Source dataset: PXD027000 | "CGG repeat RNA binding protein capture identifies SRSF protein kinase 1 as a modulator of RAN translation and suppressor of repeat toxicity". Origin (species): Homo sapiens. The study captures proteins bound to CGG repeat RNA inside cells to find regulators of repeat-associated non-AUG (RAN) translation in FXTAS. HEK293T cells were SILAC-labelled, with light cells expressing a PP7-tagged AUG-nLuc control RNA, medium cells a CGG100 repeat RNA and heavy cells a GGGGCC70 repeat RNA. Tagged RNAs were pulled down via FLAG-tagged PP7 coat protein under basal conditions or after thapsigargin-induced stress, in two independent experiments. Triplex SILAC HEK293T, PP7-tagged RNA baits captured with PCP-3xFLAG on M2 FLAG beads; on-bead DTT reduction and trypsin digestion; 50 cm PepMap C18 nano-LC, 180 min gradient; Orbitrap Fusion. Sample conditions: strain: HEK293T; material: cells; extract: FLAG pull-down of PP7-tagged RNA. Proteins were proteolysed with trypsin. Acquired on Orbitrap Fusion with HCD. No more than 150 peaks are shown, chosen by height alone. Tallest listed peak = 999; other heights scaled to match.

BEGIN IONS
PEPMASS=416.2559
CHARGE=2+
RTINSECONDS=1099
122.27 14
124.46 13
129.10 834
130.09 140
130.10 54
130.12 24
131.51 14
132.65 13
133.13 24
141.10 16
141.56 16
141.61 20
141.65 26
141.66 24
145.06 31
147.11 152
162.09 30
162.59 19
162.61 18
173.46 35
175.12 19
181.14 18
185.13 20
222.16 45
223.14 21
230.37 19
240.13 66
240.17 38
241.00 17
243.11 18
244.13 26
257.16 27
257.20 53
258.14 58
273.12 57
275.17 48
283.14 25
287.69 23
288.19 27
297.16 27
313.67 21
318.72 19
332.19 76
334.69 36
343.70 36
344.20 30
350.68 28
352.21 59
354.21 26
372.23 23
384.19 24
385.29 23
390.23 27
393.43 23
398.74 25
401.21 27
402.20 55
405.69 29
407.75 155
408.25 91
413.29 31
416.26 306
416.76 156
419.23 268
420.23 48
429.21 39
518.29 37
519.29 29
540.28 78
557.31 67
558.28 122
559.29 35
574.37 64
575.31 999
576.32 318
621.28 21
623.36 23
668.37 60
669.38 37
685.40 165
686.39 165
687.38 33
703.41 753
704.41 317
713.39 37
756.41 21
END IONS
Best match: KKGVSGQK 99%
Mods: none | Chemical formula: C35H66N12O11 | Theoretical neutral mass: 830.4974 Da | Cleavages seen: 7 of 7 | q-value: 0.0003 | Protein's organism: Homo sapiens | Measured neutral mass: 830.497 Da
Peak identities: 129.10 = y1-18; 130.09 = y1-17; 130.10 = y1-18 13C; 145.06 = internal-SG; 147.11 = y1; 240.17 = b2-17; 244.13 = internal-GVS; 257.16 = y2-18; 257.20 = b2; 258.14 = y2-17; 273.12 = internal-SGQ; 275.17 = y2; 332.19 = y3; 334.69 = b7-17^2; 343.70 = y7-17^2; 344.20 = y7-17^2 13C; 352.21 = y7^2; 385.29 = a4; 401.21 = y4-18; 402.20 = y4-17; 407.75 = precursor-17^2; 408.25 = precursor-17^2 13C; 413.29 = b4; 416.26 = precursor^2; 416.76 = precursor^2 13C; 419.23 = y4; 420.23 = y4 13C; 518.29 = y5; 558.28 = y6-17; 575.31 = y6; 576.32 = y6 13C; 668.37 = b7-17; 669.38 = b7-17 13C; 685.40 = b7; 686.39 = y7-17; 703.41 = y7; 704.41 = y7 13C